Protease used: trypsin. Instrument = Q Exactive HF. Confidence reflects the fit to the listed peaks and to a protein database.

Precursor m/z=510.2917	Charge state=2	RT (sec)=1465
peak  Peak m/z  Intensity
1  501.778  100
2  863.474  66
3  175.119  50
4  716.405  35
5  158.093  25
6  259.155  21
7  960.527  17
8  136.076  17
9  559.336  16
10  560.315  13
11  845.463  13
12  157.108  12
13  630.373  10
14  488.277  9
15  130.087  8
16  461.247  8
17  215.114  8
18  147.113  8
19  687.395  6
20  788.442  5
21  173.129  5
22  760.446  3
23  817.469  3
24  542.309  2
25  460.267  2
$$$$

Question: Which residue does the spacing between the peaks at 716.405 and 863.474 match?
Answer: A difference of 147.069 is observed; it matches phenylalanine (F), residue mass 147.068.

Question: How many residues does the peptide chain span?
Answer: Its length is 10 residues.

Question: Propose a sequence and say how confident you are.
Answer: RFGVVAGTGR, very strong, 99%

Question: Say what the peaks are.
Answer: [(175.119, "y1 +R"), (461.247, "y5"), (560.315, "y6 +V"), (716.405, "y8 +GV"), (863.474, "y9 +F"), (460.267, "b4"), (559.336, "b5 +V"), (630.373, "b6 +A"), (687.395, "b7 +G"), (788.442, "b8 +T"), (845.463, "b9 +G"), (157.108, "y1-H2O"), (158.093, "y1-NH3"), (215.114, "y2-NH3"), (542.309, "b5-NH3"), (760.446, "a8"), (817.469, "a9"), (501.778, "precursor-NH3++")]

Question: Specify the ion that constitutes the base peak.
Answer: Peak m/z 501.778 -> precursor-NH3++: the whole peptide after loss of ammonia.

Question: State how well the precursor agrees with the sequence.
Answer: Calculated m/z: 510.2909; error: +1.6 ppm.